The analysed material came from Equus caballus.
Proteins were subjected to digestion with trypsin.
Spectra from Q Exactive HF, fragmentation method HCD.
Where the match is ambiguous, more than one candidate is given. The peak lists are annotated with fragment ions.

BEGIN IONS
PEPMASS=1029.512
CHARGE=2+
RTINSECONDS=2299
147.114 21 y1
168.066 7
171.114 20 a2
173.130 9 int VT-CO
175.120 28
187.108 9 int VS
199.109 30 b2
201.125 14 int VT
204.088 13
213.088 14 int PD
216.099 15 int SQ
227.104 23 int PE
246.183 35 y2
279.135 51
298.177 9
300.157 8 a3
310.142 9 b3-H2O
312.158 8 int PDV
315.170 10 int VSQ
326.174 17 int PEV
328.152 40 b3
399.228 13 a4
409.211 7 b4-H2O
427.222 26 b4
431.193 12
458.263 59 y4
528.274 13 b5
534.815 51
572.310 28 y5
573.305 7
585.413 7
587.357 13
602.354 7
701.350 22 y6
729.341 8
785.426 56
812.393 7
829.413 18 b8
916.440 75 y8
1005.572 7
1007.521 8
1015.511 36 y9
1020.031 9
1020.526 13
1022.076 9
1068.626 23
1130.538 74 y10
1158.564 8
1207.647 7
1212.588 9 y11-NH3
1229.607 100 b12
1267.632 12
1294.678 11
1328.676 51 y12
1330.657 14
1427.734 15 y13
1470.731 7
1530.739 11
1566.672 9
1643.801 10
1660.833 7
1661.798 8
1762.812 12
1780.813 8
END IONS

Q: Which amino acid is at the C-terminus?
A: Lysine (K)

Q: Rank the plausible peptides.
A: TPEVTCVVVDVSQENPDVK
Est. probability: 99%

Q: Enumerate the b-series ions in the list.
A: b2, b3, b4, b5, b8 and b12.

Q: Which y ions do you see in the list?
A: y1, y2, y4, y5, y6, y8, y9, y10, y12 and y13.

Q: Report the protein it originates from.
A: Immunoglobulin gamma 1 heavy chain constant region (IGHC1, Q95M34), residues 144 to 162; it is shared, with other genes numbering 1.

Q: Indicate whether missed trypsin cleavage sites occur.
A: No, none.